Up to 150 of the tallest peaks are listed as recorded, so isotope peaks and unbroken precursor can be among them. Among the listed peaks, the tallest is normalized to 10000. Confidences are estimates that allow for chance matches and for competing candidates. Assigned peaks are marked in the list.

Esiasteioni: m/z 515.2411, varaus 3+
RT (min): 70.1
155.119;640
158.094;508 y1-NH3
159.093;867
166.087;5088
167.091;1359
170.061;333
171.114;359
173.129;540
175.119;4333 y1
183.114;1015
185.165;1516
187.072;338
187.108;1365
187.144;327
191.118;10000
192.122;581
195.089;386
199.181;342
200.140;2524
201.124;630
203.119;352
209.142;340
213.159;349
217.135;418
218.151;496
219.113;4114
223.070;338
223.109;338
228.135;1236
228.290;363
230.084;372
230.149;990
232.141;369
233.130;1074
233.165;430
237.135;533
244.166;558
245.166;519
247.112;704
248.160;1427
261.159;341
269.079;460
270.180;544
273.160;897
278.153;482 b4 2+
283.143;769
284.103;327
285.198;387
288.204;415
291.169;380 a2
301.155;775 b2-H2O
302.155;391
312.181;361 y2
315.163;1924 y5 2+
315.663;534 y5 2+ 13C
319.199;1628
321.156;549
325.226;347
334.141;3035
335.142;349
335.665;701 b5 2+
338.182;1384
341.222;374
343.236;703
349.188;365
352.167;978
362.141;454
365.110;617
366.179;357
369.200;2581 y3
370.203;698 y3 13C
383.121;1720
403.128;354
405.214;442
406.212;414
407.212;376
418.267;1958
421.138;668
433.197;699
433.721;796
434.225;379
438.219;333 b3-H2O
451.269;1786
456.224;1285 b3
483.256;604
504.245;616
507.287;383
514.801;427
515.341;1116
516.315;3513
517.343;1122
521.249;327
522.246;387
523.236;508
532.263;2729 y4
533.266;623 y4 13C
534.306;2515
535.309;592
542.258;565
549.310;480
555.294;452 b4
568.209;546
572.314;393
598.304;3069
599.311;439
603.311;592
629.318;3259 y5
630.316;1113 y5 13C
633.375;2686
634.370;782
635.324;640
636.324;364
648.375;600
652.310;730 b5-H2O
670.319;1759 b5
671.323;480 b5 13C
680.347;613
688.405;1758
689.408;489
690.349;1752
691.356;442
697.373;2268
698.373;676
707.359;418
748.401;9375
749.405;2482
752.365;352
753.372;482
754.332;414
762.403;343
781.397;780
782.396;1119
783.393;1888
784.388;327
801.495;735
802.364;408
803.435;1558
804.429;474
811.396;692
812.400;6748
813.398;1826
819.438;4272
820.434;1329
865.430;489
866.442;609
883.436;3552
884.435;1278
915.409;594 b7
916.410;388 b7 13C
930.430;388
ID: (+42.01)-LYHVDMNPYGHR
Estimated confidence: 70%
Not ruled out: anything else - 30%
Observed mass: 1542.701 Da

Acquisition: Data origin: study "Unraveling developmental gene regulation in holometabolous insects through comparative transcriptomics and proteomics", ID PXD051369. Sample organism: Bombyx mori. Conditions of this sample: material: whole animal; time: pupa, day 3 post-pupation; stage: pupa. Cleaved with trypsin. These are HCD spectra acquired on Orbitrap Exploris 480.